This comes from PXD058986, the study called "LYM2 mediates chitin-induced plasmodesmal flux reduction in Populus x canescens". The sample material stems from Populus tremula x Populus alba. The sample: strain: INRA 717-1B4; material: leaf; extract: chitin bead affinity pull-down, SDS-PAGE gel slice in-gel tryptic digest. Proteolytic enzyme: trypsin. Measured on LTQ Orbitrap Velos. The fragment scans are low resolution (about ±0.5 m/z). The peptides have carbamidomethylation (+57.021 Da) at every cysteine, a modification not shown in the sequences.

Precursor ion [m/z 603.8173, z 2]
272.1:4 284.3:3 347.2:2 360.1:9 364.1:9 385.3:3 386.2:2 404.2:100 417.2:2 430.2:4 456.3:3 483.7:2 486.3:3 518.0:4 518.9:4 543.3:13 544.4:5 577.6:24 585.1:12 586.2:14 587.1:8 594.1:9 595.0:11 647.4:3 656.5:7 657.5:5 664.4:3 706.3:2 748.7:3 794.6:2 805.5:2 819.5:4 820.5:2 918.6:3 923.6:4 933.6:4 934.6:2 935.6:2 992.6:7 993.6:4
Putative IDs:
#1 WSNYISALPR 0.99
Modifications: none | Matched intensity: 24% | Observed mass: 1205.620 Da
Explained peaks:
272.1 4 ?
284.3 3 ?
347.2 2 ?
360.1 9 a3
364.1 9 ?
385.3 3 y3
386.2 2 ?
404.2 100 ?
417.2 2 ?
430.2 4 ?
456.3 3 y4
483.7 2 ?
486.3 3 ?
518.0 4 ?
518.9 4 ?
543.3 13 y5
544.4 5 y5 isotope
577.6 24 ?
585.1 12 ?
586.2 14 ?
587.1 8 ?
594.1 9 ?
595.0 11 precursor-H2O²⁺
647.4 3 b5-NH3
656.5 7 y6
657.5 5 ?
664.4 3 b5
706.3 2 ?
748.7 3 ?
794.6 2 ?
805.5 2 b7-NH3
819.5 4 y7
820.5 2 y7 isotope
918.6 3 b8-NH3
923.6 4 ?
933.6 4 y8
934.6 2 y8 isotope
935.6 2 ?
992.6 7 ?
993.6 4 ?